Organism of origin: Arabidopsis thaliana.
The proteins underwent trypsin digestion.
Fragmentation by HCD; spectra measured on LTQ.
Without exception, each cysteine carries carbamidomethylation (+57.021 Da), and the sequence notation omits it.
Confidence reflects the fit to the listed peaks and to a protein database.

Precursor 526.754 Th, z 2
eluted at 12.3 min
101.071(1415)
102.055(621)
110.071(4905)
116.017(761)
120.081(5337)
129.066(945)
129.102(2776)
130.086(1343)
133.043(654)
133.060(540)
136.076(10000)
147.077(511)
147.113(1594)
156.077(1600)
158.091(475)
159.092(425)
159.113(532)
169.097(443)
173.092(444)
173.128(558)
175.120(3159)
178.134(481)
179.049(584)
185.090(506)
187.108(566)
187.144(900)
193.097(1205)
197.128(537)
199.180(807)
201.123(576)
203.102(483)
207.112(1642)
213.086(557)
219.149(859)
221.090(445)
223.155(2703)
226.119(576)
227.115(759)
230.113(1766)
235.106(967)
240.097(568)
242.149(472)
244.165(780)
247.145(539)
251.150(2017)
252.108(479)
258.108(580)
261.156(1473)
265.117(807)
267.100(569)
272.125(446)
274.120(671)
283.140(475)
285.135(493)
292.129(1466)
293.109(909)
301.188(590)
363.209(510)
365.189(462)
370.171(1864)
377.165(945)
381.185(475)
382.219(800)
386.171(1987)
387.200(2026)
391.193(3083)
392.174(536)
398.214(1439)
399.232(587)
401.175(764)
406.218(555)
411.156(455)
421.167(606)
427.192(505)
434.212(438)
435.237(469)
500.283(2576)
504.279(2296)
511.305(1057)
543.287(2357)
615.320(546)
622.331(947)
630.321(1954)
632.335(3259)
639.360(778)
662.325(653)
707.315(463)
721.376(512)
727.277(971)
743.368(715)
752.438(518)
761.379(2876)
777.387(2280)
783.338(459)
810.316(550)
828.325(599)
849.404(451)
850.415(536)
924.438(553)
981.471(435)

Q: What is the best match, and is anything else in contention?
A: AGYEQISER
Reliability: very high, 99%

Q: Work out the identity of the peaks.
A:
* 101.071 = a2
* 102.055 = imm E
* 129.066 = b2
* 136.076 = imm Y
* 158.091 = y1-NH3
* 175.120 = y1
* 274.120 = b3-H2O
* 292.129 = b3
* 391.193 = y3
* 421.167 = b4
* 504.279 = y4
* 632.335 = y5
* 743.368 = y6-H2O
* 761.379 = y6
* 924.438 = y7
* 981.471 = y8

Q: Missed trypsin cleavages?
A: No missed cleavages.

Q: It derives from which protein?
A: Aspartyl aminopeptidase-like protein (Q8LF32), residues 34 to 42; the same sequence is also encoded elsewhere (other genes: 1).

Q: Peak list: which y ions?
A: y1, y3, y4, y5, y6, y7 and y8.

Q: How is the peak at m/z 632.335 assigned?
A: The ion y5 gives the peak at m/z 632.335; it corresponds to the last 5 residues (QISER), charge 1+.